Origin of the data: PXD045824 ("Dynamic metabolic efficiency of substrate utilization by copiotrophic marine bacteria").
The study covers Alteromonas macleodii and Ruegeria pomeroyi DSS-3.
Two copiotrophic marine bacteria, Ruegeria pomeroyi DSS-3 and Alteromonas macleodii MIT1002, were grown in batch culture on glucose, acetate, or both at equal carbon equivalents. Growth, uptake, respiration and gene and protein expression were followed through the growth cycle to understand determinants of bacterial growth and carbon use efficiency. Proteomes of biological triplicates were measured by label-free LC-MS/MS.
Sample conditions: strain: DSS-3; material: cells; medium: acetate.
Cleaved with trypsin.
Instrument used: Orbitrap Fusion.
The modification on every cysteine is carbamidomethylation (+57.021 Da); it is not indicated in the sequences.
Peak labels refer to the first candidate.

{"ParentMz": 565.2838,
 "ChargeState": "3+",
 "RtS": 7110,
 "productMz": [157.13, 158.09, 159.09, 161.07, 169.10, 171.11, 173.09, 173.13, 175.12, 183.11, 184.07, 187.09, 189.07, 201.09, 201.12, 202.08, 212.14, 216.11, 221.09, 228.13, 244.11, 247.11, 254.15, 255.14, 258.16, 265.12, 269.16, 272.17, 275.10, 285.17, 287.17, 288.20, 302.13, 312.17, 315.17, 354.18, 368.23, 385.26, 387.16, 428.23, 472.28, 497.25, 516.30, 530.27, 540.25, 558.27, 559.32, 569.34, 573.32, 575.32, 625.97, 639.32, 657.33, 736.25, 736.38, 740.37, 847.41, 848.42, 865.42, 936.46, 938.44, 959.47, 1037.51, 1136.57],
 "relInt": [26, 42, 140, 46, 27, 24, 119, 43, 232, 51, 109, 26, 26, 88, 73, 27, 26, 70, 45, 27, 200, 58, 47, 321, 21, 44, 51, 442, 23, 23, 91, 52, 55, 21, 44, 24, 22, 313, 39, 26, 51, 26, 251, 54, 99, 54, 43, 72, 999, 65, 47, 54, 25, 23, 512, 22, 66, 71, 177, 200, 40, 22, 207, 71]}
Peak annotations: 175.12 (y1), 272.17 (y2), 385.26 (y3), 516.30 (y4), 573.32 (y5), 736.38 (y6), 865.42 (y7), 936.46 (y8), 1037.51 (y9), 1136.57 (y10), 202.08 (b3), 315.17 (b4), 558.27 (b6), 657.33 (b7), 158.09 (y1-NH3), 255.14 (y2-NH3), 368.23 (y3-NH3), 847.41 (y7-H2O), 184.07 (b3-H2O), 354.18 (b5-H2O), 540.25 (b6-H2O), 639.32 (b7-H2O), 740.37 (b8-H2O), 287.17 (a4), 530.27 (a6), 161.07 (int(GM-CO)), 171.11 (int(GL)), 173.09 (int(TA)), 173.13 (int(VT-CO)), 183.11 (int(VT-H2O)), 189.07 (int(GM)), 201.09 (int(AE)), 201.12 (int(VT)), 216.11 (int(GW-CO)), 221.09 (int(YG)), 228.13 (int(GLG)), 244.11 (int(GW)), 302.13 (int(TAE)), 159.09 (Imm-W), 848.42 (y7-H2O 13C)
Suggested sequence: GSGLGWVTAEYGMLPR
Reliability: 99%
PTMs: none
Formula: C76H116N20O22S
Precursor error: +0.1 ppm
Matched intensity: 86%
Protein: Ribonuclease PH (rph, Q5LWF6)
Protein's organism: Ruegeria pomeroyi
Measured neutral mass: 1692.830 Da